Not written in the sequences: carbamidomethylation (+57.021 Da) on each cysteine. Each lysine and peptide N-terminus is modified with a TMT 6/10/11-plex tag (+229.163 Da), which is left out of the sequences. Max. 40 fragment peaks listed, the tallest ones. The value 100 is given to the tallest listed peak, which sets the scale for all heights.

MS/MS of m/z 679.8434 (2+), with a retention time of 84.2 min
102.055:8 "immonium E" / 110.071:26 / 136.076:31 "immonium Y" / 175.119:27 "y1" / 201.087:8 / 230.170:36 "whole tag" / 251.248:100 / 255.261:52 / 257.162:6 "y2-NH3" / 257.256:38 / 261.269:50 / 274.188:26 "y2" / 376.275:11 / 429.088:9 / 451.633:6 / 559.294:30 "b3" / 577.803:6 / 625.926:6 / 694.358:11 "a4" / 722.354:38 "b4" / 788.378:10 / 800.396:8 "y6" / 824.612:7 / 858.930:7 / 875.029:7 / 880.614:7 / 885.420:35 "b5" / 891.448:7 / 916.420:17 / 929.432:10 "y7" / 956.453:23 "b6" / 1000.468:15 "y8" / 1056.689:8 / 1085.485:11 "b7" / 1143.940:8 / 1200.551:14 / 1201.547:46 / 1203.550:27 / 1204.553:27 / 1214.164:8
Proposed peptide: EAEYYAEVR
Reliability: 0.99
Theoretical neutral mass: 1357.6717 Da
Matched intensity: 38%
Bonds covered: 8 of 8
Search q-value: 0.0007
Source protein: Cilia- and flagella-associated protein 157 (MGAL_10B019205, A0A8B6DUC5)
Position in protein: 298-306
Species: Mytilus galloprovincialis
Measured neutral mass: 1357.672 Da

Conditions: Sample: Mytilus galloprovincialis. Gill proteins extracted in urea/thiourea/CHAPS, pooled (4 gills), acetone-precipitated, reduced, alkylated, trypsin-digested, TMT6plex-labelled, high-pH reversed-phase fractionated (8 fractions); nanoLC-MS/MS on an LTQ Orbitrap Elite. Conditions of this sample: run type: fraction series; material: gills; mixed conditions: control, solvent control (acetone) and TDCPP 10 µg/L at 7 and 28 days; extract: high pH reversed-phase peptide fraction; fraction: fraction 1. The peptides result from digestion with trypsin. MS instrument: LTQ Orbitrap Elite.